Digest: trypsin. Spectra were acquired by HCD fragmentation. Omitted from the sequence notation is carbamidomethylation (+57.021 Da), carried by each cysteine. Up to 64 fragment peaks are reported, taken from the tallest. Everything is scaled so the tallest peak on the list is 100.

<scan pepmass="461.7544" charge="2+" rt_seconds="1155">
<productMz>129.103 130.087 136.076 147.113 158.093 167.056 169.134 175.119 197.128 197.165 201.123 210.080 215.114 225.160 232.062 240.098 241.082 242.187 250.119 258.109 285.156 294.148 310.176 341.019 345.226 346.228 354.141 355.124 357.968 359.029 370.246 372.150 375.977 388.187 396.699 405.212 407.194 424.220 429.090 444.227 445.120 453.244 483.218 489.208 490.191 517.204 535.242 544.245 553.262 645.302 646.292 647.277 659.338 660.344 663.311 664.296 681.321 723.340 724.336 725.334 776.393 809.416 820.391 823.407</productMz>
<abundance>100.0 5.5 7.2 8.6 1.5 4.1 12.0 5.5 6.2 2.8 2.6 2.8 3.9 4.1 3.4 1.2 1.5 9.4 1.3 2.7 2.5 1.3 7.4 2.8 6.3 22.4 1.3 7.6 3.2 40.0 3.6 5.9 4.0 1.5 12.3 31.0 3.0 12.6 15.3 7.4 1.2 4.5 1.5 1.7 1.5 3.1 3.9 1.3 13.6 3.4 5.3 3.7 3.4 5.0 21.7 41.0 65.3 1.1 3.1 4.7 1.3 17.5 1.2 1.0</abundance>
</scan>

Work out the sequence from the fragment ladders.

Precursor record: m/z 461.7544 | charge 2+ | neutral mass 921.494 Da.

We read the y series from the C-terminus, starting from water plus a proton (19.018):
y1 147.113: +128.095 = K
y2 310.176: +163.063 = Y
y3 424.220: +114.044 = N
y4 553.262: +129.042 = E
y5 681.321: +128.059 = Q
y6 809.416: +128.095 = K
What remains between the final y ion and the whole peptide (MH+)? 113.09 = L/I

b ladder (N-terminus first), start = proton (1.007):
b2 242.187: +241.180 = a mass that would fit K + L/I
b3 370.246: +128.059 = Q
b(n) 776.393: +406.147 = a gap that this step does not resolve
Difference between MH+ less water and the last b ion: 128.10 = K

This spectrum was matched to LKQENYK, which has a computed mass of 921.492 Da. The steps do not tell L from I, so the letters chosen there are not shown by the ladders.

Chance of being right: 99%
Peak assignments: 129.103 (y1-H2O); 130.087 (y1-NH3); 136.076 (imm(Y)); 147.113 (y1); 225.160 (b2-NH3); 240.098 (int. QE-H2O); 242.187 (b2); 258.109 (int. QE); 310.176 (y2); 354.141 (int. QEN-H2O); 370.246 (b3); 372.150 (int. QEN); 396.699 (y6-NH3^2); 405.212 (y6^2); 407.194 (y3-NH3); 424.220 (y3); 453.244 (precursor-NH3^2); 553.262 (y4); 663.311 (y5-H2O); 664.296 (y5-NH3); 681.321 (y5); 776.393 (b6); 809.416 (y6)